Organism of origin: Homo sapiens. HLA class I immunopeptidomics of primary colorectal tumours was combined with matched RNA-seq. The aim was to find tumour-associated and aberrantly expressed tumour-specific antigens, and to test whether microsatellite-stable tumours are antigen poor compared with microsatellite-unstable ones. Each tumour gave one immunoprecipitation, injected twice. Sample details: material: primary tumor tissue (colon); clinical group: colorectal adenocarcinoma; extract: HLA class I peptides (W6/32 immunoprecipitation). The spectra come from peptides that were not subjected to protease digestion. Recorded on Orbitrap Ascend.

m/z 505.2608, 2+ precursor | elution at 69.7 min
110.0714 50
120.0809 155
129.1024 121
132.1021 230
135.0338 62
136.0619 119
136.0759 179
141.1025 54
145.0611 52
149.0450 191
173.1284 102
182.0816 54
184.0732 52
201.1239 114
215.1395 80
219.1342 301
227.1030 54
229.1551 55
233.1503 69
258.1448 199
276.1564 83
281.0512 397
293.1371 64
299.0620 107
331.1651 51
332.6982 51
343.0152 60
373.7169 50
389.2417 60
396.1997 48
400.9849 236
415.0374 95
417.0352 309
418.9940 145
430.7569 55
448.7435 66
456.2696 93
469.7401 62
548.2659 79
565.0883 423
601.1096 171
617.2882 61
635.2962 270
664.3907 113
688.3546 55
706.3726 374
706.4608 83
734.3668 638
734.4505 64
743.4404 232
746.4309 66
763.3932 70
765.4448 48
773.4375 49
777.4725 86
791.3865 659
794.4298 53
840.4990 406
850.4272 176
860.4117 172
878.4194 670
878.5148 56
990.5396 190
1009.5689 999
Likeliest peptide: RPYMSVGSL (prob. 99%)
Calculated monoisotopic mass: 1008.5063 Da; Error: +0.8 ppm; Explained intensity: 41%; Bond coverage: 5 of 8; Organism: Homo sapiens; Observed mass: 1008.507 Da; Order not fixed by the main ion series: R1-M4
Peaks accounted for:
132.1021: y1
136.0759: immonium Y
201.1239: y2-H2O
219.1342: y2
258.1448: y3-H2O
276.1564: y3
396.1997: b7^2
548.2659: b4
617.2882: b5-H2O
635.2962: b5
706.3726: a6
734.3668: b6
763.3932: a7
791.3865: b7
850.4272: a8
860.4117: b8-H2O
878.4194: b8